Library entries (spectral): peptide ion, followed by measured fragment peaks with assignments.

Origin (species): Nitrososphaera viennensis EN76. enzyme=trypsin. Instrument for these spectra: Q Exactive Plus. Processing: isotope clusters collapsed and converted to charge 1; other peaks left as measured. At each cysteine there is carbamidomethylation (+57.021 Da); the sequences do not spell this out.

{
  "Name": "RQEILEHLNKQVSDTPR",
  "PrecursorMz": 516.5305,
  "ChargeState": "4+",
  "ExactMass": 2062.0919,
  "mz_values": [147.297, 175.118, 222.471, 223.152, 223.229, 243.147, 272.172, 353.478, 370.382, 373.220, 414.210, 488.252, 510.281, 575.278, 674.343, 769.417, 1551.163],
  "intensity_values": [0.06, 0.09, 0.07, 0.07, 0.11, 0.07, 0.07, 0.08, 0.08, 0.43, 0.16, 0.18, 0.09, 1.00, 0.32, 0.11, 0.08],
  "assignment": ["", "y1", "", "", "", "int NK", "y2", "", "", "y3", "b3", "y4", "b8++", "y5", "y6", "b6", ""]
}
Estimated confidence: 0.99